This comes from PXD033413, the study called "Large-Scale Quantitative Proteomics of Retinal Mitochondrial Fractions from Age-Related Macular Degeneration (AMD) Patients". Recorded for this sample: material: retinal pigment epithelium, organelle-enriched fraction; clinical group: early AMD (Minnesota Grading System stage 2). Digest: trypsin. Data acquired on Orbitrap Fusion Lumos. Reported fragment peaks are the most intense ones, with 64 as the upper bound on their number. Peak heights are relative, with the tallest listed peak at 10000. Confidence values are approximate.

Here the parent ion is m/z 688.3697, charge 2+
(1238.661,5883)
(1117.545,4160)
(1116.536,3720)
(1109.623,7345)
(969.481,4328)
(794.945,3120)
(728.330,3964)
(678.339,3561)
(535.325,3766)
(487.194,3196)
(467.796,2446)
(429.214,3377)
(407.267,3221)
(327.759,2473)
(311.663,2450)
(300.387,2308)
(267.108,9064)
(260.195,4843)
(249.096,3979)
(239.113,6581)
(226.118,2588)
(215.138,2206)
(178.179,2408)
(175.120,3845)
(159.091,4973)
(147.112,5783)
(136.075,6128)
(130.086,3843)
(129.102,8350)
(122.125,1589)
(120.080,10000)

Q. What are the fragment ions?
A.
- 120.080: imm F
- 267.108: b2
- 129.102: y1-H2O
- 1109.623: y11
- 239.113: a2
- 136.075: imm Y
- 1238.661: y12
- 147.112: y1
- 260.195: y2
- 969.481: b10
- 1117.545: b11 iso1
- 249.096: b2-H2O
- 728.330: b7
- 130.086: y1-NH3
- 535.325: y5
- 1116.536: b11
- 407.267: y3
- 487.194: b4

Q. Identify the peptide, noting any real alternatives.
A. HEGYLGAIGAFLK [secure, 99%]

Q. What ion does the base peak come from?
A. The ion imm F accounts for m/z 120.080: the immonium ion of phenylalanine.

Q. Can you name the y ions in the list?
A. y1, y2, y3, y5, y11 and y12.